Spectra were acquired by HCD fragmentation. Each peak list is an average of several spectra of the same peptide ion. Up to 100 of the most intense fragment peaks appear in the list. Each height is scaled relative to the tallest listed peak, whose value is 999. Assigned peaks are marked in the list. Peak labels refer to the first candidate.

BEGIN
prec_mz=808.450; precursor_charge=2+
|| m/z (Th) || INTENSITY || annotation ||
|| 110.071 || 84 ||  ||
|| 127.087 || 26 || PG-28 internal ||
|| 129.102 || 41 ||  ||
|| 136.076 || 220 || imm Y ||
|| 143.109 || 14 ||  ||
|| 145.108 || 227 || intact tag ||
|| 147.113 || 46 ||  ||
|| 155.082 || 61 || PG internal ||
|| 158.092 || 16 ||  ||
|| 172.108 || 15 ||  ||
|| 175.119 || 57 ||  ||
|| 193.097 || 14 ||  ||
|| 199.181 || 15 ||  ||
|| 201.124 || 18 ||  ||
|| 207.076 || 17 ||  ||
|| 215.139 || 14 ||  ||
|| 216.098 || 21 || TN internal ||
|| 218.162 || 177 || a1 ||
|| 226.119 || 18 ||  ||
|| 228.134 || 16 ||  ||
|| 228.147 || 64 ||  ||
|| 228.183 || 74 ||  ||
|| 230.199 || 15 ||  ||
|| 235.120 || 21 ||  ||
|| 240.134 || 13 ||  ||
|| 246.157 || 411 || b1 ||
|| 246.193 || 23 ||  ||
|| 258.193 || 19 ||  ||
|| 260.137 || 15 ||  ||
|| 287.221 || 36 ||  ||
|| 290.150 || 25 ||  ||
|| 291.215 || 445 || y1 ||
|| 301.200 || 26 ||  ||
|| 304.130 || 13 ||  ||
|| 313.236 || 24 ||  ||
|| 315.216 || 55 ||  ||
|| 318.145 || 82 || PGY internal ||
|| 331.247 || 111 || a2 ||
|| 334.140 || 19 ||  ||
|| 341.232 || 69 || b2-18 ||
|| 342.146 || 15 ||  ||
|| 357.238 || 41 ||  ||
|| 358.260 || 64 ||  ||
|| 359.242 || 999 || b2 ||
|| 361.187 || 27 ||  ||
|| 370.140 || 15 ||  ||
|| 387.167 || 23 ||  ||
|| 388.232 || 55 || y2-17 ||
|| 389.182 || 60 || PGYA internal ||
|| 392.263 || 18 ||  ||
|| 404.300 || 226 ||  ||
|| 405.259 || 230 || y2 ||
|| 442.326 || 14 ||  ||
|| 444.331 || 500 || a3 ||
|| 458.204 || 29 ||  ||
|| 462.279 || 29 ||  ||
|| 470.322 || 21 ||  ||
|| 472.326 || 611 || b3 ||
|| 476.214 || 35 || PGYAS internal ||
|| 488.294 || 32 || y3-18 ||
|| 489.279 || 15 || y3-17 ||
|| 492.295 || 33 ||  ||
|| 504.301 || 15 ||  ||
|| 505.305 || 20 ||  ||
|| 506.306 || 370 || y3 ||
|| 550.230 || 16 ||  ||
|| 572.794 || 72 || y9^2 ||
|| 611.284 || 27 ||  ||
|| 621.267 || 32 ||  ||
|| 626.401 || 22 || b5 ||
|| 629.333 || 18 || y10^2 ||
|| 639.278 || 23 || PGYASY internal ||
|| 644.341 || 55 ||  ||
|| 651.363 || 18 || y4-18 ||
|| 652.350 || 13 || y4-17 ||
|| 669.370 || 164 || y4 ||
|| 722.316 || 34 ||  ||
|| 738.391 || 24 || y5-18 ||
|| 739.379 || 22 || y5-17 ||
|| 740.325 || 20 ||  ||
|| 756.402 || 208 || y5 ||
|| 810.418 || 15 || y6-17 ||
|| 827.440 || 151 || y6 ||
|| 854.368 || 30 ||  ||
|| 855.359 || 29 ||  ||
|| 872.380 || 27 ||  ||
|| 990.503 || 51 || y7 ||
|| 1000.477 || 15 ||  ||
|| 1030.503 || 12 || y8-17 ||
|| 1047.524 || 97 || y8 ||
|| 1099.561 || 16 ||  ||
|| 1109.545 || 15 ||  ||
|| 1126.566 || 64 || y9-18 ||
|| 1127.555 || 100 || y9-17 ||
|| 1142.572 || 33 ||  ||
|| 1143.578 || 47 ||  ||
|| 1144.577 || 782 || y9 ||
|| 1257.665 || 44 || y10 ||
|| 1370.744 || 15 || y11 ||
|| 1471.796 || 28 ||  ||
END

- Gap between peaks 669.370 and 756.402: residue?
  The match is serine (S): gap 87.032, residue mass 87.032.

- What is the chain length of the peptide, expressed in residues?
  12 residues.

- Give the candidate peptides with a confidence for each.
  [iTRAQ4plex]-TLIPGYASYTNK[iTRAQ4plex]
Est. probability: 99%

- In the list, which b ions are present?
  b1, b2, b3 and b5.